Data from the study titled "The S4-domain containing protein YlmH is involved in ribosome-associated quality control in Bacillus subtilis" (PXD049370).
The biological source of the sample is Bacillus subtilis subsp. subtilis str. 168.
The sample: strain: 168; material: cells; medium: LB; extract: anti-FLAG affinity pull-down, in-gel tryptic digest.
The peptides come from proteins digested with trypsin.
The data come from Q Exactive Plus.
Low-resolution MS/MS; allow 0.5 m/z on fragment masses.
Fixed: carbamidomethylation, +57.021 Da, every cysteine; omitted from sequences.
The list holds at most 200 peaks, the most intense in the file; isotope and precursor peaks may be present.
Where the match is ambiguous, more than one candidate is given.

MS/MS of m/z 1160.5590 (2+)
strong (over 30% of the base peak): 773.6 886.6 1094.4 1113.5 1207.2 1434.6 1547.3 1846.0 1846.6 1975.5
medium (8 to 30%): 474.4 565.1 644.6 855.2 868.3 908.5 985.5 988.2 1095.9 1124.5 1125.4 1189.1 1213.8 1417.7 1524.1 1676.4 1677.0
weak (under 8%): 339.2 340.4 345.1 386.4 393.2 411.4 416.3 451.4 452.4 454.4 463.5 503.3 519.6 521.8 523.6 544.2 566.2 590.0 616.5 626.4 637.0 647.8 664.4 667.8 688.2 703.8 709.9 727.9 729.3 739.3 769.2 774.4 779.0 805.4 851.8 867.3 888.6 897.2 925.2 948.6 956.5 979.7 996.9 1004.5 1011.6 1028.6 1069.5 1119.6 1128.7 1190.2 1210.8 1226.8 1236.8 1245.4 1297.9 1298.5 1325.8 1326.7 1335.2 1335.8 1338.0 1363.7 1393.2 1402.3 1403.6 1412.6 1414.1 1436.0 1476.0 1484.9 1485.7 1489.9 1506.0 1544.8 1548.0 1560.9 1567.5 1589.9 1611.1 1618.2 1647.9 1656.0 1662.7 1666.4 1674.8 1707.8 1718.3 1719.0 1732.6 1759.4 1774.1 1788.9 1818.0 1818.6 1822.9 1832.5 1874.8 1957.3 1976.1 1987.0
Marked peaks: {"345.1": "y3", "474.4": "y4", "626.4": "y6-H2O", "644.6": "y6", "773.6": "y7", "774.4": "y7 iso1", "868.3": "y8-H2O", "886.6": "y8", "908.5": "b7", "985.5": "y9", "1094.4": "b9", "1095.9": "y19-H2O(2+)", "1113.5": "y10", "1207.2": "b10", "1226.8": "y11", "1412.6": "y13", "1417.7": "b12-NH3", "1434.6": "b12", "1676.4": "b14", "1846.6": "b16"}
Best candidate: [-17.0265]-QQFDYNEDAIQVLEGLEAVR (confident, 99%)
Monoisotopic mass: 2319.1019 Da
Matched intensity: 49%
Bond coverage: 9 of 19
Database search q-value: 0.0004
Taxon: Bacillus subtilis